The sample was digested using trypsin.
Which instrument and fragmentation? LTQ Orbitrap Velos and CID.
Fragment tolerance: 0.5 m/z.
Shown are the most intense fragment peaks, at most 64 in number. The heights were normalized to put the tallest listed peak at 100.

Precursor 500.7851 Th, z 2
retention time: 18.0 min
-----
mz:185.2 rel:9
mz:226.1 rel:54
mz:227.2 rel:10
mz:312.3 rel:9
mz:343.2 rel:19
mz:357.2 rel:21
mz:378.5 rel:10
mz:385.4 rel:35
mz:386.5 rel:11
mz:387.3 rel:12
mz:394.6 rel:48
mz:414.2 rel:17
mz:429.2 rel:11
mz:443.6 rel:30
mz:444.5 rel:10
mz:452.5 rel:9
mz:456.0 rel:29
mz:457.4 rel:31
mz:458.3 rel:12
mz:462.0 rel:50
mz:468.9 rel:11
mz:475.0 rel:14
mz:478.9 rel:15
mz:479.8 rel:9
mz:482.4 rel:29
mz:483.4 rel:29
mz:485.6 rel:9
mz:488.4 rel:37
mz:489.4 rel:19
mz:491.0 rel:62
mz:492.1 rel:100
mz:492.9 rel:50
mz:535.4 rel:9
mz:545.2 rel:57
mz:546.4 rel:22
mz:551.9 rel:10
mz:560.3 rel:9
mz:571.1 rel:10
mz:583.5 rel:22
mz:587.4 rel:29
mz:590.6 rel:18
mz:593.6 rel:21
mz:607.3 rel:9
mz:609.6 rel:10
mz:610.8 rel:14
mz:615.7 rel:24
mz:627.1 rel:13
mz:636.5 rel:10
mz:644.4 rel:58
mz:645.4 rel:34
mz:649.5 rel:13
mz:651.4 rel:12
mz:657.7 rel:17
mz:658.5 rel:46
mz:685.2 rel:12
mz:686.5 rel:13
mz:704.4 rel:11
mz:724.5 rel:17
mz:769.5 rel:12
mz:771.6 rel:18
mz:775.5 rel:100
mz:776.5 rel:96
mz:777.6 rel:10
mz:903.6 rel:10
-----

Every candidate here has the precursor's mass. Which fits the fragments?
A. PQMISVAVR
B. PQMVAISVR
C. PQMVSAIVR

Answer: C

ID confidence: 99%
Peaks accounted for:
m/z 492.1: prec-H2O++
m/z 775.5: y7+
m/z 644.4: y6+
m/z 545.2: y5+
m/z 226.1: b2+
m/z 456.0: b4+
m/z 546.4: y5+ 13C
m/z 357.2: b3+
m/z 387.3: y3+
m/z 903.6: y8+
m/z 452.5: y8++